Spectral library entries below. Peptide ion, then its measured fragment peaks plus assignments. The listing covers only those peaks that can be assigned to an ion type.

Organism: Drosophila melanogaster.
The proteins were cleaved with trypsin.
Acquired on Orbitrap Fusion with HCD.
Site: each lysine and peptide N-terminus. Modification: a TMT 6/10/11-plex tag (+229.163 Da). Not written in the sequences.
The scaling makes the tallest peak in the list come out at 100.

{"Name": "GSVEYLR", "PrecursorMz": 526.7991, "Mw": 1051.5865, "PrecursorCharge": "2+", "mz_values": [136.076,157.109,158.093,175.119,229.119,230.171,249.160,259.197,265.119,271.177,277.155,287.192,288.204,293.114,316.151,346.230,374.225,434.241,445.298,451.268,455.283,473.293,517.797,563.284,574.342,580.311,602.337,679.380,737.406,747.391,765.401,850.491,878.486], "intensity_values": [27,2,13,62,1,17,7,2,1,14,3,5,5,2,2,4,13,6,9,24,1,23,5,1,14,4,100,3,17,2,50,4,7], "annotation": ["imm. Y","y1-H2O+","y1-NH3+","y1+","int(VE)","whole tag","int(YL-CO)","a1+","int(EY-CO)","y2-NH3+","int(YL)","b1+","y2+","int(EY)","int(SVE)","a2+","b2+","y3-NH3+","a3+","y3+","b3-H2O+","b3+","parent-H2O++","y4-NH3+","a4+","y4+","b4+","y5+","a5+","b5-H2O+","b5+","a6+","b6+"]}
Reliability: 0.99

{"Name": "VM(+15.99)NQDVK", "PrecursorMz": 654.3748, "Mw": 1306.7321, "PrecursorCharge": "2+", "mz_values": [230.170,301.244,329.239,376.276,412.276,475.344,476.275,526.319,590.372,622.375,645.863,718.430,769.405,815.446,832.474,833.404,868.474,915.511,979.508], "intensity_values": [30,27,12,13,3,21,1,3,4,100,1,3,18,1,4,4,4,14,1], "annotation": ["whole tag","a1+","b1+","y1+","b2-CH4SO+","y2+","b2+","b3-CH4SO+","y3+","parent-CH4SO++","parent-NH3++","y4+","b5-CH4SO+","y5-NH3+","y5+","b5+","b6-CH4SO+","y6-CH4SO+","y6+"]}
Reliability: 0.99

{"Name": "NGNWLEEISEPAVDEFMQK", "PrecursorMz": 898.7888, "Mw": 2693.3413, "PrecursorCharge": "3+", "mz_values": [120.081,141.102,159.092,169.097,215.139,217.082,225.123,230.170,241.082,243.134,245.077,259.092,268.165,344.212,376.275,383.192,392.145,401.234,487.307,504.334,512.234,515.277,635.374,647.339,673.361,701.356,782.442,786.446,814.440,893.475,911.485,915.487,926.454,943.483,1026.512,1044.530,1055.497,1072.525,1125.579,1185.608,1196.614,1254.631,1272.642,1273.645,1293.670,1383.673,1384.674,1401.683,1402.686], "intensity_values": [13,14,11,33,6,7,5,55,10,11,8,17,14,8,70,24,6,5,11,53,10,43,48,5,27,100,36,11,63,7,23,6,5,67,36,13,5,91,13,16,6,10,9,9,41,7,8,12,13], "annotation": ["imm. F","int(PA-CO)","imm. W","int(PA)","int(LE-CO)","int(SE)","int(LE-H2O)","whole tag","int(EE-H2O)","int(LE)","int(DE)","int(EE)","int(PAV)","b1+","y1+","int(PAVD)","int(DEF)","b2+","y2-NH3+","y2+","int(PAVDE)","b3+","y3+","y9++","a4+","b4+","y4+","a5+","b5+","y5-H2O+","y5+","a6+","b6-NH3+","b6+","y6+","a7+","b7-NH3+","b7+","y7+","b8+","y8+","b9-H2O+","b9+","b9+ isotope","y9+","b10-H2O+","b10-H2O+ isotope","b10+","b10+ isotope"]}
Reliability: 0.99

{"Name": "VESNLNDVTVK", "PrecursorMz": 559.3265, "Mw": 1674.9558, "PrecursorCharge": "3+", "mz_values": [173.129,183.113,184.072,201.124,202.082,228.134,230.077,230.170,298.140,301.244,316.150,329.239,343.161,376.276,430.286,458.281,475.344,517.319,527.303,545.313,576.392,631.362,641.346,642.330,659.356,675.461,744.446,772.441,790.488,886.483,904.532,984.484,1001.511], "intensity_values": [7,5,2,3,3,3,8,23,2,5,2,13,3,73,3,25,50,2,9,18,100,13,8,2,93,13,9,27,8,8,3,7,41], "annotation": ["int(VT-CO)","int(VT-H2O)","int(SN-H2O)","int(VT)","int(SN)","int(NL)","int(ND)","whole tag","int(DVT-H2O)","a1+","int(DVT)","b1+","int(LND)","y1+","a2+","b2+","y2+","a3+","b3-H2O+","b3+","y3+","a4+","b4-H2O+","b4-NH3+","b4+","y4+","a5+","b5+","y5+","b6+","y6+","b7-NH3+","b7+"]}
Reliability: 0.99

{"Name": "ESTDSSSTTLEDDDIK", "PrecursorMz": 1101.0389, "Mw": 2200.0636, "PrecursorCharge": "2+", "mz_values": [230.170,331.218,359.212,376.275,418.250,446.244,489.359,519.297,529.282,547.292,604.386,644.308,662.319,719.413,721.357,731.340,749.351,808.390,818.374,834.440,836.383,895.421,905.405,923.415,945.472,963.483,996.469,1006.452,1024.462,1076.567,1092.033,1092.534,1097.516,1107.499,1125.510,1177.615,1220.584,1238.594,1239.597,1278.662,1365.693,1367.630,1368.639,1482.664,1483.666,1539.758,1540.760,1597.690,1598.694,1712.715,1713.719], "intensity_values": [90,23,41,67,8,20,100,7,3,11,44,4,90,31,5,3,19,8,6,17,17,6,7,15,4,14,5,8,11,10,5,11,4,12,12,7,4,6,6,5,5,6,7,7,9,8,10,5,6,10,14], "annotation": ["whole tag","a1+","b1+","y1+","a2+","b2+","y2+","a3+","b3-H2O+","b3+","y3+","b4-H2O+","b4+","y4+","a5+","b5-H2O+","b5+","a6+","b6-H2O+","y5+","b6+","a7+","b7-H2O+","b7+","y6-H2O+","y6+","a8+","b8-H2O+","b8+","y7+","parent-H2O++","parent-NH3++","a9+","b9-H2O+","b9+","y8+","b10-H2O+","b10+","b10+ isotope","y9+","y10+","b11+","b11+ isotope","b12+","b12+ isotope","y12+","y12+ isotope","b13+","b13+ isotope","b14+","b14+ isotope"]}
Reliability: 0.99